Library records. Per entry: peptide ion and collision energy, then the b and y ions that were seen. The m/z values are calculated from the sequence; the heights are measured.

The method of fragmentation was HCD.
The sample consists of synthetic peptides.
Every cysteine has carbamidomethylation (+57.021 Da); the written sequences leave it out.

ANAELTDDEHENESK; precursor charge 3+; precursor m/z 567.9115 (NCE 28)
(147.113,105)(y(1)) (186.087,517)(b(2)) (234.145,141)(y(2)) (257.124,152)(b(3)) (386.167,111)(b(4)) (477.230,41)(y(4))
(494.204,58)(y(8)++) (551.718,114)(y(9)++) (602.242,741)(y(10)++) (606.273,57)(y(5)) (658.784,999)(y(11)++) (723.305,521)(y(12)++)
(758.824,999)(y(13)++) (815.845,74)(y(14)++) (1203.476,60)(y(10))

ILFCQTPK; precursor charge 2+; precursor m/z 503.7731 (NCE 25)
(147.113,9)(y(1)) (227.175,320)(b(2)) (244.166,46)(y(2)) (317.155,2)(y(5)++) (345.213,24)(y(3)) (374.244,17)(b(3))
(390.689,195)(y(6)++) (447.231,79)(y(7)++) (473.272,34)(y(4)) (534.274,3)(b(4)) (633.302,169)(y(5)) (662.333,2)(b(5))
(780.371,999)(y(6)) (893.455,177)(y(7))

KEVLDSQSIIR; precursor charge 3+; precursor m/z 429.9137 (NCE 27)
(175.119,132)(y(1)) (201.147,22)(y(3)++) (235.652,9)(b(4)++) (244.663,19)(y(4)++) (258.145,40)(b(2)) (288.203,316)(y(2))
(293.166,18)(b(5)++) (308.692,9)(y(5)++) (336.682,33)(b(6)++) (352.208,8)(y(6)++) (357.213,160)(b(3)) (400.711,10)(b(7)++)
(401.287,273)(y(3)) (444.227,19)(b(8)++) (470.297,199)(b(4)) (488.319,999)(y(4)) (585.324,328)(b(5)) (616.378,76)(y(5))
(672.356,96)(b(6)) (703.410,28)(y(6)) (800.415,54)(b(7)) (818.437,11)(y(7)) (887.447,18)(b(8)) (1000.531,3)(b(9))

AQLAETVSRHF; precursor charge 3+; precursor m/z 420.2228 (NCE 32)
(166.086,793)(y(1)) (200.103,659)(b(2)) (273.643,43)(y(4)++) (303.145,182)(y(2)) (313.187,162)(b(3)) (323.177,82)(y(5)++)
(373.701,248)(y(6)++) (438.222,198)(y(7)++) (459.246,117)(y(3)) (473.741,345)(y(8)++) (530.283,161)(y(9)++) (546.278,999)(y(4))
(594.312,67)(y(10)++) (645.347,576)(y(5)) (746.394,930)(y(6)) (875.437,575)(y(7)) (946.474,405)(y(8))

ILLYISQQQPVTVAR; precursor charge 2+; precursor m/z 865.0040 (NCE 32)
(175.119,110)(y(1)) (227.175,801)(b(2)) (246.156,179)(y(2)) (340.259,512)(b(3)) (345.224,146)(y(3)) (446.272,150)(y(4))
(503.323,284)(b(4)) (545.341,29)(y(5)) (557.304,18)(y(10)++) (613.846,12)(y(11)++) (616.407,42)(b(5)) (642.393,660)(y(6))
(695.378,17)(y(12)++) (703.439,11)(b(6)) (770.452,298)(y(7)) (831.497,9)(b(7)) (898.510,306)(y(8)) (959.556,28)(b(8))
(1026.569,211)(y(9)) (1087.615,22)(b(9)) (1113.601,999)(y(10)) (1226.685,390)(y(11)) (1389.749,207)(y(12)) (1502.833,70)(y(13))

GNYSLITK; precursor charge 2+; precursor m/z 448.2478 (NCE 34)
(147.113,999)(y(1)) (172.072,366)(b(2)) (248.160,968)(y(2)) (361.245,432)(y(3)) (474.329,258)(y(4)) (561.361,457)(y(5))
(724.424,309)(y(6))